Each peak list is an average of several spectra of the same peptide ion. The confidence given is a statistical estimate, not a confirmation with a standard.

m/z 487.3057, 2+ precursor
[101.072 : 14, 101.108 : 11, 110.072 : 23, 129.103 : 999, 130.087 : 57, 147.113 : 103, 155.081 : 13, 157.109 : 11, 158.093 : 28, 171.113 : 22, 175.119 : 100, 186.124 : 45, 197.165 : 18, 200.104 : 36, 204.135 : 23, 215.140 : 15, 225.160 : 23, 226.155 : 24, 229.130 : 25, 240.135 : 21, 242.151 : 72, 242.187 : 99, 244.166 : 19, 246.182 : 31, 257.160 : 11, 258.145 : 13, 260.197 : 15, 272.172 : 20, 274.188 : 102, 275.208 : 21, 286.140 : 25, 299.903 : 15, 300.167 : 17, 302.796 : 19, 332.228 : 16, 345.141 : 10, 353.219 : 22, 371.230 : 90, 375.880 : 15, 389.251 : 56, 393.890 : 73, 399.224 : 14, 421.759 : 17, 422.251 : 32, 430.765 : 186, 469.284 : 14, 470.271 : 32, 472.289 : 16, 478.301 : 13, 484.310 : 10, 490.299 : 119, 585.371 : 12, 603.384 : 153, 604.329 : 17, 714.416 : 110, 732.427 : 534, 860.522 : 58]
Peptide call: LKEITGGKK (prob. 99%)
Modifications: none
Chemical formula: C43H80N12O13
Calculated mass: 972.5968 Da
Bonds covered: 8 of 8
Order not fixed by the main ion series: none
Peak labels: y1-H2O = 129.10, y7 = 732.43, y8++ = 430.77, y6 = 603.38, y5 = 490.30, y7-H2O = 714.42, y1 = 147.11, b2 = 242.19, b3 = 371.23, y8 = 860.52, y1-NH3 = 130.09, y4 = 389.25, internal-GK = 186.12, y8-NH3++ = 422.25, b2-NH3 = 225.16, b3-H2O = 353.22, y2 = 275.21, internal-KE-H2O = 240.14, y8-H2O++ = 421.76, y3 = 332.23, y5-H2O = 472.29, internal-IT = 215.14, precursor-H2O++ = 478.30, internal-KE = 258.15, imm. K = 101.11, b4 = 484.31

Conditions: The sample is from Escherichia coli. The method of fragmentation was HCD.